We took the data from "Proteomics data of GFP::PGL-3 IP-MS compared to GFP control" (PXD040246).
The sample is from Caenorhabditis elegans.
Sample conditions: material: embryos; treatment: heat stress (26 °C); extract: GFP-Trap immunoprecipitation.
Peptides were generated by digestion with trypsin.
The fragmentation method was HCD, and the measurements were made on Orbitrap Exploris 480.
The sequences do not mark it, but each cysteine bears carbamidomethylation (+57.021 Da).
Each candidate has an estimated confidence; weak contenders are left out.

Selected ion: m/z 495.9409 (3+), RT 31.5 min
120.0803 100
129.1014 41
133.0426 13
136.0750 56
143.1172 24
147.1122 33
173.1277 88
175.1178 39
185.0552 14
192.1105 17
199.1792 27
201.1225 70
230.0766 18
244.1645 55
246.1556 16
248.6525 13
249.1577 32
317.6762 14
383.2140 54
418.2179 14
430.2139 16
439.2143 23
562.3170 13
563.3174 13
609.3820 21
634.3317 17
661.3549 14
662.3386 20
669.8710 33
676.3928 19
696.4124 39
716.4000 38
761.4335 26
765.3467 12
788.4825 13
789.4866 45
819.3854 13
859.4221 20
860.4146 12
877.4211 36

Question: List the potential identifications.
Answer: FNRPFQSIIHAR
Estimated confidence: firm

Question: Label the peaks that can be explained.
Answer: 120.08 [Imm-F]; 173.13 [internal SI-CO]; 175.12 [y1]; 192.11 [y3++]; 201.12 [internal SI]; 246.16 [y2]; 248.65 [y4++]; 383.21 [y3]; 418.22 [b3]; 430.21 [b7-H2O++]; 439.21 [b7++]; 609.38 [y5]; 661.35 [y11-NH3++]; 662.34 [b5]; 669.87 [y11++]; 696.41 [y6]; 859.42 [b7-H2O]; 877.42 [b7]

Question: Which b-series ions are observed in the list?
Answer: b3, b5 and b7.

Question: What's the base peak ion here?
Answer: The annotation at m/z 120.0803 is Imm-F, which stands for the immonium ion of phenylalanine.

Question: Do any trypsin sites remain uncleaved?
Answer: None present.

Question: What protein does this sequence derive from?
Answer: Mitogen-activated protein kinase pmk-1 (pmk-1, Q17446), residues 66 to 77.